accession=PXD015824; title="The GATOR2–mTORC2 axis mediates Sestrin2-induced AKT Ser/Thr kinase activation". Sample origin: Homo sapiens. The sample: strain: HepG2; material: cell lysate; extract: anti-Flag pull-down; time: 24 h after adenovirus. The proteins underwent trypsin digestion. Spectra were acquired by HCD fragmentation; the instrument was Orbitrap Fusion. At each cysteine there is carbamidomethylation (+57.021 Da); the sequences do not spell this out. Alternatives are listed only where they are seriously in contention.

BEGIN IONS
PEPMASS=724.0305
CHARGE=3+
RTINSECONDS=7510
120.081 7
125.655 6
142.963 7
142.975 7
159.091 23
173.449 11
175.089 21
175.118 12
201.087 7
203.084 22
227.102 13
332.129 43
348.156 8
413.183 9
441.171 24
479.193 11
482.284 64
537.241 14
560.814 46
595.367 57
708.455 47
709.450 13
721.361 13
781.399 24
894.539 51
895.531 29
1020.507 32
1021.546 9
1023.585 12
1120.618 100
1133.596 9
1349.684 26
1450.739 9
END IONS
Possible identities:
1. MAEFLQTGGDPEWLLGLHR | 99%
Mods: none | Calculated mass: 2169.0677 Da | Precursor mass error: +0.9 ppm | Matched intensity: 78% | Bond coverage: 12 of 18 | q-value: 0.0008 | Protein's organism: Homo sapiens | Neutral mass: 2169.070 Da
Peak annotations: 120.081 imm(F); 159.091 imm(W); 175.089 a2; 175.118 y1; 201.087 int AE; 203.084 b2; 227.102 int PE; 332.129 b3; 348.156 int AEF; 413.183 int PEW; 479.193 b4; 482.284 y4; 560.814 y9++; 595.367 y5; 708.455 y6; 781.399 y14-NH3++; 894.539 y7; 1023.585 y8; 1120.618 y9; 1349.684 y12; 1450.739 y13